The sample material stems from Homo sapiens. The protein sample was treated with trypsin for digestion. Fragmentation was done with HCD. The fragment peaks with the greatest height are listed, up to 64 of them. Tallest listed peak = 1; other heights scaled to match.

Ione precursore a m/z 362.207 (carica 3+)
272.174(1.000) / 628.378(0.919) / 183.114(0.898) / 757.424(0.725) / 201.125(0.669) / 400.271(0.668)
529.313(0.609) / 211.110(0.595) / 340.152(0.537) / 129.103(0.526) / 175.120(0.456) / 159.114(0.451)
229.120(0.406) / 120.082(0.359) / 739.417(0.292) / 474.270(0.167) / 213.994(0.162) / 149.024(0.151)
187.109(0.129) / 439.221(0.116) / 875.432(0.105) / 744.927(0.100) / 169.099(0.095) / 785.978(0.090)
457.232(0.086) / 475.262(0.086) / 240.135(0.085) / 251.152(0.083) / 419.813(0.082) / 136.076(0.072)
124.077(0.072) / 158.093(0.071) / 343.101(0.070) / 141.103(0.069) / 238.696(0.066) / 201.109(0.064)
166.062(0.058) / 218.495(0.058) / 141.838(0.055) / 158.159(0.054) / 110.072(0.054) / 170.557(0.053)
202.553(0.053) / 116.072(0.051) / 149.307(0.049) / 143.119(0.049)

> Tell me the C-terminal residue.
The residue is arginine (R).

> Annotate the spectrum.
y1+: 175.120
y2+: 272.174
y3+: 400.271
y4+: 529.313
y5+: 628.378
y6+: 757.424
b2+: 229.120
b4+: 457.232
y1-NH3+: 158.093
y6-H2O+: 739.417
b2-H2O+: 211.110
b4-H2O+: 439.221
a2+: 201.125
internal SV-CO: 159.114
internal SV-H2O: 169.099
internal SV: 187.109

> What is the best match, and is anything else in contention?
[Acetyl]-VSVEVEKPR
Assignment confidence: almost certain
Runners-up: nothing close

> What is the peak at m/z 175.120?
The identity of the m/z 175.120 peak is y1+: the last residue (R), charge 1+.

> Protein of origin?
Ketohexokinase (KHK, P50053), residues 168 to 176.

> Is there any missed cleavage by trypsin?
It has none.

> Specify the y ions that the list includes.
y1, y2, y3, y4, y5 and y6.